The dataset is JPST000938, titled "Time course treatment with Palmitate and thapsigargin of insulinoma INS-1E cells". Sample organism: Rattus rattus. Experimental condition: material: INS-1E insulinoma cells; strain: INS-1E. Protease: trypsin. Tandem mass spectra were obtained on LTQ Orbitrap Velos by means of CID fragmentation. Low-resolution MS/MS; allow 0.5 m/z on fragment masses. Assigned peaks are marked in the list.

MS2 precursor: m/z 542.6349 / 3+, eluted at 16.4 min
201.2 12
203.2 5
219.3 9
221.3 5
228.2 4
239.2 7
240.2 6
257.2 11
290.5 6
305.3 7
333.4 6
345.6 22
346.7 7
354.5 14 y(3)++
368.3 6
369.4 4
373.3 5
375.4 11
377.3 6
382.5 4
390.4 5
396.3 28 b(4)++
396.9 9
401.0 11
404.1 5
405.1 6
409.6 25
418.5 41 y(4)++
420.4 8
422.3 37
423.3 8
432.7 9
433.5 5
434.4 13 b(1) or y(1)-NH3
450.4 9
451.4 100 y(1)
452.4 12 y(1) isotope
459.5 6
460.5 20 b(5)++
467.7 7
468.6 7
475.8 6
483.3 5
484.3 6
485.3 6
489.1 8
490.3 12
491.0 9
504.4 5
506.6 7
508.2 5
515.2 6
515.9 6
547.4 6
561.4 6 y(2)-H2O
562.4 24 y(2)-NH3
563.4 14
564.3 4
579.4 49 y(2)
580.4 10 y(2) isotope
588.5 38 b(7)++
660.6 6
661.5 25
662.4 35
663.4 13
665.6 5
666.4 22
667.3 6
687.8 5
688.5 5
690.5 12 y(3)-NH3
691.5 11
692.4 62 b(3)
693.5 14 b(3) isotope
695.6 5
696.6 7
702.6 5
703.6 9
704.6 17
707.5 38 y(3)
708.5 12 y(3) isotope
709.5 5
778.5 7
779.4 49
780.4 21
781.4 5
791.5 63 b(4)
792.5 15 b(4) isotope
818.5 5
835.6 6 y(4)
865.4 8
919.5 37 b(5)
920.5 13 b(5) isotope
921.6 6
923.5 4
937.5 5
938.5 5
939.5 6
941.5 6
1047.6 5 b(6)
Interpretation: [iTRAQ8plex]-EEEVQQQK[iTRAQ8plex] (high, 99%)
Precursor mass error: -3.3 ppm; Backbone bonds with an ion: 5 of 7; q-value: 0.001; Observed mass: 1624.883 Da